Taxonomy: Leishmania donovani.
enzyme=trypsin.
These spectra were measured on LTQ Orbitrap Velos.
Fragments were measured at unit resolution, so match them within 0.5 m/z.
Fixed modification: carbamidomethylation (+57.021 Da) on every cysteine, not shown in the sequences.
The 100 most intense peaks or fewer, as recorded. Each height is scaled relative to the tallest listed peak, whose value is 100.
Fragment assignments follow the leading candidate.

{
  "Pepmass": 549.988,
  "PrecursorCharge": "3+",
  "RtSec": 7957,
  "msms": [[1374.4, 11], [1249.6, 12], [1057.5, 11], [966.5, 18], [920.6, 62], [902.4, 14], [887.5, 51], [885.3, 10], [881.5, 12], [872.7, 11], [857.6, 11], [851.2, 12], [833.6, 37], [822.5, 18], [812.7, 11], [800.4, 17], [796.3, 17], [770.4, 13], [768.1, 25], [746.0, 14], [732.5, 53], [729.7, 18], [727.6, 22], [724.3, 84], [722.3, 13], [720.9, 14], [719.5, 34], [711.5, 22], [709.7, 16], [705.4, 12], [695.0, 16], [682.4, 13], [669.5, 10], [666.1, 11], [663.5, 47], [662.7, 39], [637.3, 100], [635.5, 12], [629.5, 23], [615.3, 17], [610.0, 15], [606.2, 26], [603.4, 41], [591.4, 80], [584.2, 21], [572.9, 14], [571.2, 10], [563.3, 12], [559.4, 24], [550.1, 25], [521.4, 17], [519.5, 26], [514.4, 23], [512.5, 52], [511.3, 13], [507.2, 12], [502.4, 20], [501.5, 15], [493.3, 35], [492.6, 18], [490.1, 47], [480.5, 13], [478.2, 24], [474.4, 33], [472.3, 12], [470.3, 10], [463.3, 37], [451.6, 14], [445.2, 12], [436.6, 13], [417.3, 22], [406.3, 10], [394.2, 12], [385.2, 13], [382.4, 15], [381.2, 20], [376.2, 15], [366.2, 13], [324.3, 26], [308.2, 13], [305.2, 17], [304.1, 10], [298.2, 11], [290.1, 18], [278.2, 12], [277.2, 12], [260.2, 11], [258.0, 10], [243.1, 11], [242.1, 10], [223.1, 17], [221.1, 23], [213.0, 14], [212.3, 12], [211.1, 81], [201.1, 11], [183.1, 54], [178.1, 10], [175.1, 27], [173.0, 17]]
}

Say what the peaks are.
- 260.2: y2
- 474.4: y4
- 603.4: y5
- 732.5: y6
- 833.6: y7
- 417.3: y7^2+
- 920.6: y8
- 1057.5: y9
- 662.7: y12^2+
- 719.5: y13^2+
- 768.1: y14^2+
- 512.5: y14^3+
- 211.1: b2
- 324.3: b3
- 381.2: b4
- 478.2: b5
- 591.4: b6
- 695.0: b13^2+
- 629.5: b12-H2O^2+
- 183.1: a2

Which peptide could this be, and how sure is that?
LPIGPLHSTEETLLK (high, 99%)

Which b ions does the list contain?
b2, b3, b4, b5, b6 and b13.